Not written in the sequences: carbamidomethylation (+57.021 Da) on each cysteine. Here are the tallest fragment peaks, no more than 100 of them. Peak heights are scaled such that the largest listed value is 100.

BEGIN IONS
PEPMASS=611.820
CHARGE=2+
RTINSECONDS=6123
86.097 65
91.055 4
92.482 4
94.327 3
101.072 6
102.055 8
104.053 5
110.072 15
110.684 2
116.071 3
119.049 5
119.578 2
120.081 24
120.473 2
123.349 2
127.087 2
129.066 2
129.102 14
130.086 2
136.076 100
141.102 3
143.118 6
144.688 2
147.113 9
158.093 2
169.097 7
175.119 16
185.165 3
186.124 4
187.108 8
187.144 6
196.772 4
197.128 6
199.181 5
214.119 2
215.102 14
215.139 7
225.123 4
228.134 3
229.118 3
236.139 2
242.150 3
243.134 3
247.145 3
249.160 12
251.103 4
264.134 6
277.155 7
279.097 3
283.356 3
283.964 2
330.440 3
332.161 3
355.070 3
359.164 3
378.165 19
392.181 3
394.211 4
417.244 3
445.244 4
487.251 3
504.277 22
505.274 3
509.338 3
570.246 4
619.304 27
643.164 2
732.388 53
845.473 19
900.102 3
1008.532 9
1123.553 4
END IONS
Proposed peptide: VDYLLDSLER, probability 0.99
Modified residues: none
Formula: C54H87N13O19
Calculated monoisotopic mass: 1221.6241 Da
Share of listed intensity explained: 67%
Protein: Zgc:55733 (A0A8C4DR87)
Location: 196-205
What each peak is:
immonium L/I: 86.10
immonium E: 102.06
immonium Y: 136.08
y1-NH3: 158.09
y1: 175.12
a2: 187.11
b2: 215.10
int(LE-CO): 215.14
int(LE-H2O): 225.12
int(LD): 229.12
int(LE): 243.13
int(YL-CO): 249.16
int(DY-CO): 251.10
int(YL): 277.16
int(DY): 279.10
b3: 378.17
int(DYL): 392.18
y3: 417.24
y4-NH3: 487.25
y4: 504.28
y5: 619.30
y6: 732.39
y7: 845.47
y8: 1008.53
y9: 1123.55

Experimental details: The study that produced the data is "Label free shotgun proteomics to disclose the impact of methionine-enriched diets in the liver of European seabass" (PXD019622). Source species: Dicentrarchus labrax. The sample: material: liver; time: 85 days of feeding. Digestion: trypsin. Acquisition instrument: Q Exactive.